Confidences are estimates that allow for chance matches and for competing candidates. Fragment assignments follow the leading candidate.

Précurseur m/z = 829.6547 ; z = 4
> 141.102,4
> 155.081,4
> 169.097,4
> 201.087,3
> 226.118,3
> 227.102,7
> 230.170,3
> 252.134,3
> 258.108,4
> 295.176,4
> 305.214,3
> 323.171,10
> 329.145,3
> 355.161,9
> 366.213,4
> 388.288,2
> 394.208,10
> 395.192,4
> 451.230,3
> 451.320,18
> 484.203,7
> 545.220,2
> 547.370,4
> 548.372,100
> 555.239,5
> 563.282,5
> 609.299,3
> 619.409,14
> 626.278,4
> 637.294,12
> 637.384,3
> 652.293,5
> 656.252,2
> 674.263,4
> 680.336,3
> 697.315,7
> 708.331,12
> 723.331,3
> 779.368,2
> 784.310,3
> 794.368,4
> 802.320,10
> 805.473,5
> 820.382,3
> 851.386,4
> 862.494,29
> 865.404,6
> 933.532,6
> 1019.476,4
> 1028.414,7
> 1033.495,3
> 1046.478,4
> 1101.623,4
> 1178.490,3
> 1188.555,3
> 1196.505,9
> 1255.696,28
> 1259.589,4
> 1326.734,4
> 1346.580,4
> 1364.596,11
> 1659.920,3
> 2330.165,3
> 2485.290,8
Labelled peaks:
| m/z | ion |
|---|---|
| 451.32 | y1 |
| 548.37 | y2 |
| 619.41 | y3 |
| 805.47 | y5 |
| 862.49 | y6 |
| 933.53 | y7 |
| 1101.62 | y9 |
| 1255.70 | y11 |
| 1326.73 | y12 |
| 545.22 | b6 |
| 674.26 | b7 |
| 802.32 | b8 |
| 1028.41 | b10 |
| 1196.51 | b12 |
| 1364.60 | b14 |
| 366.21 | y4-NH3 2+ |
| 656.25 | b7-H2O |
| 784.31 | b8-H2O |
| 1178.49 | b12-H2O |
| 1346.58 | b14-H2O |
| 141.10 | PA-CO internal |
| 155.08 | PG internal |
| 169.10 | PA internal |
| 201.09 | AE internal |
| 226.12 | QP internal |
| 227.10 | PE internal |
| 252.13 | PGP internal |
| 258.11 | EQ internal |
| 323.17 | APGP internal |
| 329.15 | QEA internal |
| 355.16 | EQP internal |
| 394.21 | PGPAA internal |
| 395.19 | PEPA internal |
| 451.23 | PGPAAG internal |
| 484.20 | EEQP internal |
| 555.24 | PEQEA internal |
| 563.28 | PEPAPA internal |
| 626.28 | PEQEAA internal |
| 652.29 | PAPEQE internal |
| 305.21 | whole tag |
Candidate: SEGAAEEQPEPAPAPEQEAAAPGPAAGGEAPK[TMTpro] (confidence 90%)
Modified residues: a TMTpro tag on K32
Molecular formula: C135[13C]7H220N36[15N]2O53
Calculated mass: 3314.5863 Da
Mass error: +1.0 ppm
Explained intensity: 78%
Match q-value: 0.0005
Taxon: Rattus norvegicus
Measured neutral mass: 3314.590 Da
Residues whose order the peaks leave open: S1-E6, P9-E10, P11-A12, P13-A14, P15-A20, P22-G23, P24-A25, G28-E29

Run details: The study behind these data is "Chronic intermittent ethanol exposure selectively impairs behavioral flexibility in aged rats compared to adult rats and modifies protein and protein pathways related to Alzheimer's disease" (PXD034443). The sample derives from Rattus norvegicus. Experimental condition: material: hippocampus; time: young adult (8 weeks old at start); tmt mix: ethanol gavage and water gavage rats; fraction: 20. Digestion was done with trypsin. Acquired on Q Exactive HF.